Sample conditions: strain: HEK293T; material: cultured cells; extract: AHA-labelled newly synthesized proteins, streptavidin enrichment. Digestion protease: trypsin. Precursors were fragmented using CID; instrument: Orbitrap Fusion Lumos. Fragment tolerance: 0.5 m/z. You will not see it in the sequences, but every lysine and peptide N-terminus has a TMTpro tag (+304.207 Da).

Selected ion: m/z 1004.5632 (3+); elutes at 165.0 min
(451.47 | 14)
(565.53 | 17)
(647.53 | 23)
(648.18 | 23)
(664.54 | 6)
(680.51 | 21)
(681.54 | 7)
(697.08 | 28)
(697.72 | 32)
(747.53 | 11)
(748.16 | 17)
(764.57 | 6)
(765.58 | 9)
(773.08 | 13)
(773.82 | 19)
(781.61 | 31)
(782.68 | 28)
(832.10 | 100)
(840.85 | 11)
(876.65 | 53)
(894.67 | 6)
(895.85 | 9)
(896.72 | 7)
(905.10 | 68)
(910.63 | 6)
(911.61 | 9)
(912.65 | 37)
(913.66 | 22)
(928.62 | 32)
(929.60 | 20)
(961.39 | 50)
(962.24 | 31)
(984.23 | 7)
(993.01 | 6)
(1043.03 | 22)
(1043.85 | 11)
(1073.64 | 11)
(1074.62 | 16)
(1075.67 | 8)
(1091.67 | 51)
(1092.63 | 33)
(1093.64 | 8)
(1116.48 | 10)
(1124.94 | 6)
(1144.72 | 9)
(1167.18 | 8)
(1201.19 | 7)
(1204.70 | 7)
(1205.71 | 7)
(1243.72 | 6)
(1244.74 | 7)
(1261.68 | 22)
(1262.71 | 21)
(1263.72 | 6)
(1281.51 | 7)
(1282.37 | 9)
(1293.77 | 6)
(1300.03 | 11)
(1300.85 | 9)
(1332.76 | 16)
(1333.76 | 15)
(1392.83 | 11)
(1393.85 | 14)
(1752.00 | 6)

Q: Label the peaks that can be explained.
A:
ion	m/z
y1	451.47
y2	565.53
y3	680.51
y4	781.61
y5	928.62
y6	1091.67
y7	1204.70
y8	1261.68
y9	1332.76
b3	664.54
b4	765.58
b5	912.65
b9	1293.77
b10	1392.83
b10^2+	697.08
b13^2+	840.85
b16^2+	961.39
b17^2+	1043.03
b18^2+	1116.48
b21^2+	1281.51
y4-17	764.57
y5-18	910.63
y5-17	911.61
y6-18	1073.64
y6-17	1074.62
y8-18	1243.72
y8-17	1244.74
b5-18	894.67
b15-18^2+	895.85
b9^2+ or b3-17	647.53
b4-18 or b11^2+	747.53
y3 iso1	681.54
b5 iso1	913.66
y5 iso1	929.60
y6-17 iso1	1075.67
y6 iso1	1092.63
y8 iso1	1262.71
y9 iso1	1333.76

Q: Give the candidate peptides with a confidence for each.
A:
  VLFTFPGNLVTSVAGIYFTDNK: 0.99

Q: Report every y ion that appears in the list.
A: y1, y2, y3, y4, y5, y6, y7, y8 and y9.

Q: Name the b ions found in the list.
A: b3, b4, b5, b9, b10, b13, b16, b17, b18 and b21.

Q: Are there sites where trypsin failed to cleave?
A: No missed cleavages.

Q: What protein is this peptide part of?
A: TRPM8 channel-associated factor 1 (TCAF1, Q9Y4C2), residues 166 to 187.